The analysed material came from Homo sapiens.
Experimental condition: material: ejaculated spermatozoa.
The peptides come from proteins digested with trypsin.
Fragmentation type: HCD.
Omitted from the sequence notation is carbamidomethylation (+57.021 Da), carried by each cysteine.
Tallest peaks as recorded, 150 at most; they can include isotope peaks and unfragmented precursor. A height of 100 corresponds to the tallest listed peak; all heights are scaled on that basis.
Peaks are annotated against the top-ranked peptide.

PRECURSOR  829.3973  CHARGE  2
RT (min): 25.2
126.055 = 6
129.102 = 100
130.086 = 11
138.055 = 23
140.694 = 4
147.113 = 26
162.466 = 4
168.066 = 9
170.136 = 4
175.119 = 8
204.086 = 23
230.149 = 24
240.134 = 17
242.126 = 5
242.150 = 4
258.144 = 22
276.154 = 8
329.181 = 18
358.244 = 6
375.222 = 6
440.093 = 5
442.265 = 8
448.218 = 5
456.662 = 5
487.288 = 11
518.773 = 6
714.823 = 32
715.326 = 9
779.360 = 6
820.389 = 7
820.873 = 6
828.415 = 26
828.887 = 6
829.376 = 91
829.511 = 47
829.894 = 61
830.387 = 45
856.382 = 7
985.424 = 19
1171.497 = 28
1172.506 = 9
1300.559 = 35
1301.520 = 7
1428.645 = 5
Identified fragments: {"147.113": "y1+ +K", "276.154": "y2+ +E", "375.222": "y3+ +V", "856.382": "y7+", "985.424": "y8+ +E", "1171.497": "y9+ +W", "1300.559": "y10+ +E", "1428.645": "y11+ +K", "714.823": "y11++", "230.149": "b2+ +TK", "358.244": "b3+ +K", "487.288": "b4+ +E", "129.102": "y1-H2O+", "130.086": "y1-NH3+", "258.144": "y2-H2O+", "820.389": "p-H2O++", "820.873": "p-NH3++", "715.326": "y11++ 13C", "1172.506": "y9+ 13C"}
Potential peptides:
1. TKKEWESSCFVEK, almost certain, 99%
Theoretical neutral mass: 1656.7818 Da
Intensity explained: 46%
Backbone bonds with an ion: 8 of 12
Protein's organism: Homo sapiens
Precursor neutral mass: 1656.780 Da